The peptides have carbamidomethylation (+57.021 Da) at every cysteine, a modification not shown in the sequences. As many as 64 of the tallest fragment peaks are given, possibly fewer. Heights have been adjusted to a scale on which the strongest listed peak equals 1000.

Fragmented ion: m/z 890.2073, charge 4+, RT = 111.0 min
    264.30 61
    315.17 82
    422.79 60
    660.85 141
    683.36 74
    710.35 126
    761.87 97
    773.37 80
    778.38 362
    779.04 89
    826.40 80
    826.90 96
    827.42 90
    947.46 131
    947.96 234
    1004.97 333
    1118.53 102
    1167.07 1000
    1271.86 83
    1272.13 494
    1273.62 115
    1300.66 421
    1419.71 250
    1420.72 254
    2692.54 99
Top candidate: NTVLSSVGSIGPLPNLDLEESDRPNSTITTSSTR
Match probability: 0.90
Alternative assignments: n/a
Mods: none | Chemical formula: C148H249N43O58 | Error: +4.1 ppm | Explained intensity: 79% | Observed mass: 3556.800 Da | Order taken from the database: N1-V3, L4-I10, P12-L13, N15-L16, L18-E19, S21-D22, R23-R34
Annotation:
1167.07: y21(2+)
1272.13: y23(2+)
1300.66: y24(2+)
778.38: y21(3+)
1004.97: y18(2+)
1420.72: y27-NH3(2+)
947.96: y17(2+)+i
660.85: y12(2+)
947.46: y17(2+)
1118.53: y20(2+)
761.87: y14(2+)
826.90: y15(2+)+i
827.42: b9-H2O
315.17: b3
826.40: y15(2+)

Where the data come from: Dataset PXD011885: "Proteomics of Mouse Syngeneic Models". Biological source: Mus musculus. Sample details: strain: 4T1; tumor type: breast cancer; extract: membrane-enriched fraction. The enzyme used for digestion was trypsin. The mass spectrometer used was Q Exactive, with HCD as the fragmentation method.